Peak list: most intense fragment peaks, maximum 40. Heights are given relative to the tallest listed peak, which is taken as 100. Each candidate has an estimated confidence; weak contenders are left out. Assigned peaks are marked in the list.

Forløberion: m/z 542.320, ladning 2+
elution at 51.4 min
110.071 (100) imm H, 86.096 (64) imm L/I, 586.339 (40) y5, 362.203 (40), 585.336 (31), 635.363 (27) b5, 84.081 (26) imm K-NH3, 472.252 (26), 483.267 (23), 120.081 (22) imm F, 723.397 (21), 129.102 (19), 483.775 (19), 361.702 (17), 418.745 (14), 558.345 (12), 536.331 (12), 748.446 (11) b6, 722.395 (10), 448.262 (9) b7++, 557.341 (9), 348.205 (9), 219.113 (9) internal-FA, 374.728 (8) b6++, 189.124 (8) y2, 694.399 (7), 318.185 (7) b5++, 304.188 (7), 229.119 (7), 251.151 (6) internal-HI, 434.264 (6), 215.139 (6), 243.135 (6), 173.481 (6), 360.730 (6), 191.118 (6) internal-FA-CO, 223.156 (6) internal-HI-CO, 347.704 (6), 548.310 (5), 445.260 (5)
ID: KLQQHIFAV
Conf.: almost certain
Modifications: none | Theoretical neutral mass: 1082.6237 Da | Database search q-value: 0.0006

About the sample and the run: Organism(s): Homo sapiens. Sample conditions: run type: fraction series; strain: SK-N-MC expressing HLA-A*02:01; material: cells; health: Ewing sarcoma; treatment: interferon gamma; dose: 100 IU/mL; time: 24 h; extract: HLA class I peptides (bb7.2 immunoprecipitation); fraction: 1. The samples were not digested with a protease. Instrument used: Orbitrap Fusion. Fragmentation used: HCD.